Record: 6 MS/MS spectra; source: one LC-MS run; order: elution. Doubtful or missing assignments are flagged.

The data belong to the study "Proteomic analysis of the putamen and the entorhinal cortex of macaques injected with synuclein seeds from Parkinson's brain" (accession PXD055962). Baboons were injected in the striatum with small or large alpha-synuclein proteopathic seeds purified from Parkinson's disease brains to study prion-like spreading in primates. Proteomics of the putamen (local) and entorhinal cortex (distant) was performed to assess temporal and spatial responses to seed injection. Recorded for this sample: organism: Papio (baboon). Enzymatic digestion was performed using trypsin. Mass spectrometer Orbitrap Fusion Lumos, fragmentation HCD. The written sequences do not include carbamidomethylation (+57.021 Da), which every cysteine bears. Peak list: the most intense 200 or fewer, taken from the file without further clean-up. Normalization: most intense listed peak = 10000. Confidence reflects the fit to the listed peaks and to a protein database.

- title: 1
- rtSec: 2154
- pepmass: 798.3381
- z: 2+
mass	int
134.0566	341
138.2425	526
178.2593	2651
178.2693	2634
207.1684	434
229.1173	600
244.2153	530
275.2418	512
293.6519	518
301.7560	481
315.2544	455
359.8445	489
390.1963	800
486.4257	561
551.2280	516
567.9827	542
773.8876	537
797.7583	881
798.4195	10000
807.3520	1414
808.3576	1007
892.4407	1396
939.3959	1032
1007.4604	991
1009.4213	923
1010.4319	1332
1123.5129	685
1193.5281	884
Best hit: TDGEGEDPEYLGEGK (90%)
Modifications: none; Bonds covered: 4 of 14; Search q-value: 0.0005
Ion assignments: 390.1963 = y4 | 892.4407 = y8 | 1007.4604 = y9 +D | 1193.5281 = y11 +GE

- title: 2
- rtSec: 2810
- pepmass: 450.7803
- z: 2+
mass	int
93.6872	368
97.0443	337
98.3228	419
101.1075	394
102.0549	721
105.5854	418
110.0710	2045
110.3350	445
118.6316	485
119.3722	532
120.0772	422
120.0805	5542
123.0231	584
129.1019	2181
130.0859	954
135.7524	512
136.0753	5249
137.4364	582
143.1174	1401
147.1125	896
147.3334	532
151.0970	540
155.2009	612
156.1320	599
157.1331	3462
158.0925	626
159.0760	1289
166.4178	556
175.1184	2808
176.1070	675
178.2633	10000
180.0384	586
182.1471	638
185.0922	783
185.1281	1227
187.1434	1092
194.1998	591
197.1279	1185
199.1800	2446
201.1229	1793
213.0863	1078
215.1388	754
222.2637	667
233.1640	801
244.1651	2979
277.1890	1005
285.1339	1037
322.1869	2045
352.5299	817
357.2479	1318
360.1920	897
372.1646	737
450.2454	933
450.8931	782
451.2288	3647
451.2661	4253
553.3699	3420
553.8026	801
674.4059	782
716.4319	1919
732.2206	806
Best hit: ALYPVIPK (99%)
Modifications: none; Bonds covered: 5 of 7; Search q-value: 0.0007
Ion assignments: 147.1125 = y1 +K | 244.1651 = y2 +P | 357.2479 = y3 +I | 553.3699 = y5 +PV | 277.1890 = y5^2 | 716.4319 = y6 +Y | 185.1281 = b2 +AL | 129.1019 = y1-18 | 130.0859 = y1-17 | 157.1331 = a2 | 360.1920 = internal YPV | 101.1075 = K immonium | 136.0753 = Y immonium

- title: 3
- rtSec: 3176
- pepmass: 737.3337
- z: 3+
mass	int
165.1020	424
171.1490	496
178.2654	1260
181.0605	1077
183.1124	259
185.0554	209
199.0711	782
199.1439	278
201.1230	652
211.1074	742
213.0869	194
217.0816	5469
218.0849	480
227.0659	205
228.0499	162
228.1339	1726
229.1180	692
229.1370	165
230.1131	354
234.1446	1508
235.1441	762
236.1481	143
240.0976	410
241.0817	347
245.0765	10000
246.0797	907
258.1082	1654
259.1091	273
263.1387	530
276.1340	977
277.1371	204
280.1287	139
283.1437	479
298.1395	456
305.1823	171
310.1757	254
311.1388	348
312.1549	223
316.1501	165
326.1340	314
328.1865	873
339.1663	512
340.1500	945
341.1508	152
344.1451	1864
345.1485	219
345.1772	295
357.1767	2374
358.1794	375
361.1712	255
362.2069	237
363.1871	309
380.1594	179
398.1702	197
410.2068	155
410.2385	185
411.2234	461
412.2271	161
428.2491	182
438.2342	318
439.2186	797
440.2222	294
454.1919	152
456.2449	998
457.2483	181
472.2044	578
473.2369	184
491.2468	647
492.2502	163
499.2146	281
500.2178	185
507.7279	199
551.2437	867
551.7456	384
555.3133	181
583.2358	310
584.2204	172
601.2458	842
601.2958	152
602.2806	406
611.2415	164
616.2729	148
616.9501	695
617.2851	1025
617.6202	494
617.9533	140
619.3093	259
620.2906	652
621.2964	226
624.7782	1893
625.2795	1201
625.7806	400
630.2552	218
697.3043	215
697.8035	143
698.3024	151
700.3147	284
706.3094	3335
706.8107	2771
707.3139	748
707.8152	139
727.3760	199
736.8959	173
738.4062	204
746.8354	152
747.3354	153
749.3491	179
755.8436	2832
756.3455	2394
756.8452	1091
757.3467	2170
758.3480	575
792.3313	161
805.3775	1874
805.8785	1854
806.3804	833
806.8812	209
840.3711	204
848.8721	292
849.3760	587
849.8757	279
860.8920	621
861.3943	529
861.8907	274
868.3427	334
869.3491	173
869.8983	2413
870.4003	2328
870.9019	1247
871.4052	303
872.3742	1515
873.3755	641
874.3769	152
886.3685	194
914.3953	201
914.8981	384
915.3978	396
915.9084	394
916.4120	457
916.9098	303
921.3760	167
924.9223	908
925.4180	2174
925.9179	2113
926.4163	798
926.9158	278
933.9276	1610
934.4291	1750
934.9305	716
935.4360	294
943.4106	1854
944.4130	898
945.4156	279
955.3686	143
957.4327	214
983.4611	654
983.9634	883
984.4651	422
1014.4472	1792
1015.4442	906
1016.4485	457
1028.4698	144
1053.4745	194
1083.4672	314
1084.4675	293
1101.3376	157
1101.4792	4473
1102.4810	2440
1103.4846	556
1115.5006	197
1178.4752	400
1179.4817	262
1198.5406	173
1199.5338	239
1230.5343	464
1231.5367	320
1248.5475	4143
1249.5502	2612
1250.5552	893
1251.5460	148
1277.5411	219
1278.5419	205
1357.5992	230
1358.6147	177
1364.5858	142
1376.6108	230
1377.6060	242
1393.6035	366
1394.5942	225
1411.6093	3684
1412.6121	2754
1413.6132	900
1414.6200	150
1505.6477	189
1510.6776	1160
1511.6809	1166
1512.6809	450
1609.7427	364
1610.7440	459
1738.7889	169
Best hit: DEVQEVVYFSAADHEQESK (99%)
Modifications: none; Bonds covered: 15 of 18; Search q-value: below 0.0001
Ion assignments: 234.1446 = y2 +SK | 363.1871 = y3 +E | 491.2468 = y4 +Q | 620.2906 = y5 +E | 872.3742 = y7 +DH | 943.4106 = y8 +A | 1014.4472 = y9 +A | 507.7279 = y9^2 | 1101.4792 = y10 +S | 551.2437 = y10^2 | 1248.5475 = y11 +F | 624.7782 = y11^2 | 1411.6093 = y12 +Y | 706.3094 = y12^2 | 1510.6776 = y13 +V | 755.8436 = y13^2 | 1609.7427 = y14 +V | 805.3775 = y14^2 | 1738.7889 = y15 +E | 869.8983 = y15^2 | 933.9276 = y16^2 +Q | 983.4611 = y17^2 +V | 245.0765 = b2 +DE | 344.1451 = b3 +V | 472.2044 = b4 +Q | 601.2458 = b5 +E | 700.3147 = b6 +V | 345.1772 = y3-18 | 473.2369 = y4-18 | 602.2806 = y5-18 | 499.2146 = y9-17^2 | 1083.4672 = y10-18 | 1230.5343 = y11-18 | 1393.6035 = y12-18 | 697.3043 = y12-18^2 | 746.8354 = y13-18^2 | 747.3354 = y13-17^2 | 860.8920 = y15-18^2 | 924.9223 = y16-18^2 | 227.0659 = b2-18 | 326.1340 = b3-18 | 454.1919 = b4-18 | 583.2358 = b5-18 | 584.2204 = b5-17 | 217.0816 = a2 | 316.1501 = a3 | 171.1490 = internal VV-28 | 199.1439 = internal VV | 201.1230 = internal EV-28 | 211.1074 = internal EV-18 | 228.1339 = internal VQ | 229.1180 = internal EV | 230.1131 = internal SAA | 235.1441 = internal VY-28 | 240.0976 = internal QE-18 | 258.1082 = internal QE | 263.1387 = internal VY | 283.1437 = internal YF-28 | 310.1757 = internal EVV-18 | 311.1388 = internal YF | 328.1865 = internal EVV | 339.1663 = internal EVQ-18 | 357.1767 = internal EVQ | 362.2069 = internal VVY | 380.1594 = internal YFS-18 | 398.1702 = internal YFS | 410.2068 = internal VYF | 456.2449 = internal VQEV | 218.0849 = a2 13C | 229.1370 = internal VQ 13C | 236.1481 = internal VY-28 13C | 246.0797 = b2 13C | 259.1091 = internal QE 13C | 345.1485 = b3 13C | 358.1794 = internal EVQ 13C | 457.2483 = internal VQEV 13C | 492.2502 = y4 13C | 551.7456 = y10^2 13C | 621.2964 = y5 13C | 625.2795 = y11^2 13C | 625.7806 = y11^2 13C2 | 697.8035 = y12-18^2 13C | 698.3024 = y12-18^2 13C2 | 706.8107 = y12^2 13C | 707.3139 = y12^2 13C2 | 707.8152 = y12^2 13C3 | 756.3455 = y13^2 13C | 756.8452 = y13^2 13C2 | 805.8785 = y14^2 13C | 806.3804 = y14^2 13C2 | 806.8812 = y14^2 13C3 | 861.3943 = y15-18^2 13C | 861.8907 = y15-18^2 13C2 | 870.4003 = y15^2 13C | 870.9019 = y15^2 13C2 | 871.4052 = y15^2 13C3 | 873.3755 = y7 13C | 874.3769 = y7 13C2 | 934.4291 = y16^2 13C | 934.9305 = y16^2 13C2 | 935.4360 = y16^2 13C3 | 944.4130 = y8 13C | 945.4156 = y8 13C2 | 983.9634 = y17^2 13C | 984.4651 = y17^2 13C2 | 1015.4442 = y9 13C | 1016.4485 = y9 13C2 | 1084.4675 = y10-18 13C | 1102.4810 = y10 13C | 1103.4846 = y10 13C2 | 1231.5367 = y11-18 13C | 1249.5502 = y11 13C | 1250.5552 = y11 13C2 | 1412.6121 = y12 13C | 1413.6132 = y12 13C2 | 1414.6200 = y12 13C3 | 1511.6809 = y13 13C | 1512.6809 = y13 13C2 | 1610.7440 = y14 13C

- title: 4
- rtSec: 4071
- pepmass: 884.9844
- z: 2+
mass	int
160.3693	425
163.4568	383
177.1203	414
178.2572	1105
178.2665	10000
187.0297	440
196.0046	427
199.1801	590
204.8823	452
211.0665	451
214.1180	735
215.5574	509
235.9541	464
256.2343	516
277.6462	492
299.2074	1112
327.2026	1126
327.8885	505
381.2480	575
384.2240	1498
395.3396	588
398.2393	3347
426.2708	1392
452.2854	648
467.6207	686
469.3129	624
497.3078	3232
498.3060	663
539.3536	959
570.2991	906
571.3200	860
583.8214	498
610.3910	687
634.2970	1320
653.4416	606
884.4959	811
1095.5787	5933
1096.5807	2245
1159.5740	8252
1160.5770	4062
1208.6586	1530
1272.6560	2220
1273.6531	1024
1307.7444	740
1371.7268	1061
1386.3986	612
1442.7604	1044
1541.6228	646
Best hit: AAAIAVLPVTLDTPM(ox)NR (90%)
Modifications: oxidation on M15; Bonds covered: 6 of 16; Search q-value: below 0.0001
Ion assignments: 634.2970 = y5 | 1159.5740 = y10 | 1272.6560 = y11 +L | 1371.7268 = y12 +V | 1442.7604 = y13 +A | 214.1180 = b3 +AAA | 327.2026 = b4 +I | 398.2393 = b5 +A | 497.3078 = b6 +V | 610.3910 = b7 +L | 570.2991 = y5-64 | 1095.5787 = y10-64 | 1208.6586 = y11-64 | 299.2074 = a4 | 469.3129 = a6 | 381.2480 = internal AVLP | 1096.5807 = y10-64 13C | 1160.5770 = y10 13C | 1273.6531 = y11 13C

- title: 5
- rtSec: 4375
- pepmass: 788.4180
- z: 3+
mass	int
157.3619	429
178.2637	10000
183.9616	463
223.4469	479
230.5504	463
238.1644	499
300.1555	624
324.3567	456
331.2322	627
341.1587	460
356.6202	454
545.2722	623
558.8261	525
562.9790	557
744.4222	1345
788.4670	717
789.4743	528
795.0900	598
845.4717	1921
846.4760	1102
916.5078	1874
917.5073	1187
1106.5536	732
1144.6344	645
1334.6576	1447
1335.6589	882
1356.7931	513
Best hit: IGQGASGTVYTALDIATGQEVAIK (90%)
Modifications: none; Bonds covered: 7 of 23; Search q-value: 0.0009
Ion assignments: 331.2322 = y3 +AIK | 744.4222 = y7 | 845.4717 = y8 +T | 916.5078 = y9 +A | 1144.6344 = y11 +DI | 1106.5536 = b12 | 1334.6576 = b14 +LD | 300.1555 = internal ALD | 846.4760 = y8 13C | 917.5073 = y9 13C | 1335.6589 = b14 13C

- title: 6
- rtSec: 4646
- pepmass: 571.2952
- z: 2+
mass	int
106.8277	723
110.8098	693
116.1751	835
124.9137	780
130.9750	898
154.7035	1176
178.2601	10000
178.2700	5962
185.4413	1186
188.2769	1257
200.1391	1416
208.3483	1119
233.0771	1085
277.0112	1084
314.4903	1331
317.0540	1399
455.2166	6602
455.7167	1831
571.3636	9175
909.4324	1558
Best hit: (pyro)-QKSQDSLPQK (60%)
Ion assignments: 455.2166 = b4